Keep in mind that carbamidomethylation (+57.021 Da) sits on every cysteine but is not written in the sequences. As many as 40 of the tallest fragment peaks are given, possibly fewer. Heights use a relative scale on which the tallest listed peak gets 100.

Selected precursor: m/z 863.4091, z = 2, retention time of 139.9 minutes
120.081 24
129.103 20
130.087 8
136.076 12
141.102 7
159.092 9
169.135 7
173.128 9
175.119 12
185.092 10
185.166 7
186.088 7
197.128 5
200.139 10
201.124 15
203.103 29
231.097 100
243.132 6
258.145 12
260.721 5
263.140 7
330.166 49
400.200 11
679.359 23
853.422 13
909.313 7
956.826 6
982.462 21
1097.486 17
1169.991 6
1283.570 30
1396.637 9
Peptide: TEVIWDESSPYRPF
Confidence in the match: near certain, 99%
Close rivals: none
Mods: none
Theoretical neutral mass: 1724.8046 Da
Mass error: -0.6 ppm
Species: Proteus mirabilis
Explained peaks:
120.081 24 F immonium
129.103 20 ?
130.087 8 ?
136.076 12 Y immonium
141.102 7 ?
159.092 9 W immonium
169.135 7 ?
173.128 9 ?
175.119 12 ?
185.092 10 int. SP
185.166 7 ?
186.088 7 ?
197.128 5 ?
200.139 10 ?
201.124 15 ?
203.103 29 a2
231.097 100 b2
243.132 6 ?
258.145 12 ?
260.721 5 ?
263.140 7 y2
330.166 49 b3
400.200 11 ?
679.359 23 y5
853.422 13 y7
909.313 7 ?
956.826 6 ?
982.462 21 y8
1097.486 17 y9
1169.991 6 ?
1283.570 30 y10
1396.637 9 ?

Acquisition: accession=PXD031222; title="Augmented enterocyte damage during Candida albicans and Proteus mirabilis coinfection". Species in the dataset: Candida albicans and Proteus mirabilis HI4320. Sample details: strain: HI4320; medium: KBM cell culture medium; treatment: none (unconditioned medium); time: 5 h. Protein cleavage by trypsin. The mass spectrometer was Q Exactive HF.